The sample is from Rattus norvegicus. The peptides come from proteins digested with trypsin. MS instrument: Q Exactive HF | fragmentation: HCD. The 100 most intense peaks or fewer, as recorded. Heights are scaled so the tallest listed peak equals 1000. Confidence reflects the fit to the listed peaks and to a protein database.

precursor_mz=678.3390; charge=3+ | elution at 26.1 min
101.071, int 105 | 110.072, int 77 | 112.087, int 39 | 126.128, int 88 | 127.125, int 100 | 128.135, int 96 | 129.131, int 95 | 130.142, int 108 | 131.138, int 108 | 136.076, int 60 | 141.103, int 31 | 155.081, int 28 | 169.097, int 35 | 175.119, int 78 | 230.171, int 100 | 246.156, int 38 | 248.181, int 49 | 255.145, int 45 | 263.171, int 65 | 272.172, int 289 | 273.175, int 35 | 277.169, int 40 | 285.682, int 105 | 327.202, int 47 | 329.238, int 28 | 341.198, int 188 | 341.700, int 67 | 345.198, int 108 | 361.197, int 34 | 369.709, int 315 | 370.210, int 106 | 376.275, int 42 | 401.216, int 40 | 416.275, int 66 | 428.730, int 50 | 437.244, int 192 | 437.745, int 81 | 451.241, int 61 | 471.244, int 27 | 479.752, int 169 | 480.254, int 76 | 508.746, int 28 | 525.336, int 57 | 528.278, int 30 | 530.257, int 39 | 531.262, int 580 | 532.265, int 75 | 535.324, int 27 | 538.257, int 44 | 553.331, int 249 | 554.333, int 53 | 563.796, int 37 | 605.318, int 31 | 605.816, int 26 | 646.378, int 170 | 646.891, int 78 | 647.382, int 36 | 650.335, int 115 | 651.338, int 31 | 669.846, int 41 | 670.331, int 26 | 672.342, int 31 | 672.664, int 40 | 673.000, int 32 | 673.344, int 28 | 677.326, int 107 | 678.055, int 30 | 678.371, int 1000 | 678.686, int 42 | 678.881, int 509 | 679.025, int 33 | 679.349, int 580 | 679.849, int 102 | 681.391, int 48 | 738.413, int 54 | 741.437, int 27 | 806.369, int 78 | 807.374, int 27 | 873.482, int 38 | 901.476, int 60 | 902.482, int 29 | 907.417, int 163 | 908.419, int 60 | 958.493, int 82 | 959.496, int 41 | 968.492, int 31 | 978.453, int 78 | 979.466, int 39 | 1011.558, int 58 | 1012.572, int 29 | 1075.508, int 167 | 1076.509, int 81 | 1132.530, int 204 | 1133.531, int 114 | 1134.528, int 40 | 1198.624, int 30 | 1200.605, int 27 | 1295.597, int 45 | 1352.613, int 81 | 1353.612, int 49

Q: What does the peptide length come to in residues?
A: The peptide has 16 residues.

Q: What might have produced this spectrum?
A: [TMT6plex]-VSHQGYGPATEFEEPR
Posterior probability: 99%

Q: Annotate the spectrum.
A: [(369.709, "b5 2+"), (272.172, "y2"), (553.331, "b3"), (1132.530, "y10"), (341.198, "b4 2+"), (479.752, "b7 2+"), (1075.508, "y9"), (907.417, "y7"), (1133.531, "y10 isotope"), (130.142, "reporter"), (131.138, "reporter"), (370.210, "b5 2+ isotope"), (101.071, "immonium Q"), (230.171, "whole tag"), (127.125, "reporter"), (128.135, "reporter"), (129.131, "reporter"), (126.128, "reporter"), (958.493, "b7"), (1076.509, "y9 isotope"), (1352.613, "y12"), (175.119, "y1"), (978.453, "y8"), (806.369, "y6"), (110.072, "immonium H"), (480.254, "b7 2+ isotope"), (341.700, "b4 2+ isotope"), (416.275, "b2"), (451.241, "b6 2+"), (136.076, "immonium Y"), (908.419, "y7 isotope"), (901.476, "b6"), (525.336, "a3"), (738.413, "b5"), (554.333, "b3 isotope"), (1353.612, "y12 isotope"), (681.391, "b4"), (255.145, "y2-NH3"), (1295.597, "y11"), (538.257, "y9 2+"), (959.496, "b7 isotope"), (1134.528, "y10 2nd isotope"), (401.216, "y3"), (277.169, "b3 2+"), (672.664, "parent-NH3 3+"), (530.257, "y4"), (112.087, "immonium R-NH3"), (873.482, "a6"), (563.796, "b9 2+"), (169.097, "internal PA"), (273.175, "y2 isotope"), (361.197, "b5-NH3 2+"), (673.000, "parent-NH3 3+ isotope"), (141.103, "internal PA-CO"), (605.318, "b10-H2O 2+"), (528.278, "b8 2+"), (902.482, "b6 isotope"), (329.238, "b1"), (155.081, "internal GP"), (535.324, "b3-H2O"), (807.374, "y6 isotope"), (670.331, "b11-NH3 2+"), (605.816, "b10-H2O 2+ isotope")]

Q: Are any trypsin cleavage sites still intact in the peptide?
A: No missed sites.

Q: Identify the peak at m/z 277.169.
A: Assignment for m/z 277.169: b3 2+, i.e. the first 3 residues (VSH), charge 2+.